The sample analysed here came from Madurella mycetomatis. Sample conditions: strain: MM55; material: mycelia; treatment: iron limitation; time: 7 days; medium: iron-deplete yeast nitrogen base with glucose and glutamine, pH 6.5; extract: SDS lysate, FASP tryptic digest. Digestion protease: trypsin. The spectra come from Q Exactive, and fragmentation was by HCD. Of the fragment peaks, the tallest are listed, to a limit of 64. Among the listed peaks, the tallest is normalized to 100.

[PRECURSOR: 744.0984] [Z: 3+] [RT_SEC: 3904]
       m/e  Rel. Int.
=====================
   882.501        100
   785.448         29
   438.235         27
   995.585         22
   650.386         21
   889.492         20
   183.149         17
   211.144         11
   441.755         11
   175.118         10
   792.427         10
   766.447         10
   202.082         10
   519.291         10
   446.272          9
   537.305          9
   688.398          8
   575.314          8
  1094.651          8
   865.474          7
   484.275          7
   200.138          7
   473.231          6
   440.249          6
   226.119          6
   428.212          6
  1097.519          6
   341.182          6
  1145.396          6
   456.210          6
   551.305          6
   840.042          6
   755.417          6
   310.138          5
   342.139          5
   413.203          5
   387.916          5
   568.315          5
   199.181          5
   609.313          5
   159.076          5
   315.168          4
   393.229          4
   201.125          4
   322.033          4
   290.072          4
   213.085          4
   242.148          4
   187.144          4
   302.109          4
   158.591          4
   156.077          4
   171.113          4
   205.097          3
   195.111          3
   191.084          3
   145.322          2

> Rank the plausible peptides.
GTSNLLLPPDKVLPPIETAVR, probability 0.99

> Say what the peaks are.
y1: 175.118
y4: 446.272
y5: 575.314
y6: 688.398
y7: 785.448
y7^2: 393.229
y8: 882.501
y8^2: 441.755
y9: 995.585
y10: 1094.651
y14^2: 766.447
b2: 159.076
b5: 473.231
y8-NH3: 865.474
b4-H2O: 342.139
b5-NH3: 456.210
b6-H2O: 568.315
internal-AV: 171.113
internal-LP-CO: 183.149
internal-PP: 195.111
internal-SN: 202.082
internal-LP: 211.144
internal-PD: 213.085
internal-PPD: 310.138
internal-SNL: 315.168
internal-PDK: 341.182
internal-PPDK: 438.235
internal-PDKV: 440.249
internal-PPDKV: 537.305
internal-PPDKVL: 650.386

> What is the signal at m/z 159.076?
The ion at m/z 159.076 is b2, corresponding to the first 2 residues (GT), charge 1+.

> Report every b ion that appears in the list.
b2 and b5.